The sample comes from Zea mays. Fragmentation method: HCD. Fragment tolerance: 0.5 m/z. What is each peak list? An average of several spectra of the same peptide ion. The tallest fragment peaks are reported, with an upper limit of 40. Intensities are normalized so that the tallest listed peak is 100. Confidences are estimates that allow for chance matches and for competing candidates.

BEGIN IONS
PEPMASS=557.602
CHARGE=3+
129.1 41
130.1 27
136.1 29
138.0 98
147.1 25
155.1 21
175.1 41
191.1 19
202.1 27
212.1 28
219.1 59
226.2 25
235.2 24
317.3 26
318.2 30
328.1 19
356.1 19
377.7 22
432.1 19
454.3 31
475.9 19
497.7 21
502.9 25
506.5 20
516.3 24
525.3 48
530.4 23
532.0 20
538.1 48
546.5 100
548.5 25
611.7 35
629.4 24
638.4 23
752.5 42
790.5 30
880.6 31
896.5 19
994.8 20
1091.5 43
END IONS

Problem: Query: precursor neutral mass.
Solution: Neutral mass = 3 × (m/z − 1.00728) = 1669.784 Da.

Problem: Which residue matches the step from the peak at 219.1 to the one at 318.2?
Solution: The gap equals 99.1 and corresponds to valine (V), which has a residue mass of 99.1.

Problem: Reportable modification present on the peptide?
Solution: Yes, it is modified: oxidation on M2.

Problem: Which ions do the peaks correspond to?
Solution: y1 +R (175.1); y3 +AA (317.3); y4 +H (454.3); y5 +A (525.3); y6 +L (638.4); y7 +N (752.5); y8 +Q (880.6); y9 2+ +N (497.7); y10 +P (1091.5); y10 2+ (546.5); y11 2+ +M (611.7); b2 +AM(+15.99) (219.1); b3 +V (318.2); a2 (191.1)

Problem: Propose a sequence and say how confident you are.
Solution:
- AM(+15.99)VMMPNQNLAHAAR, confident, 99%

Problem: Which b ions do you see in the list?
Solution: b2 and b3.

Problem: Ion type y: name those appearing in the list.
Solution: y1, y3, y4, y5, y6, y7, y8, y9, y10 and y11.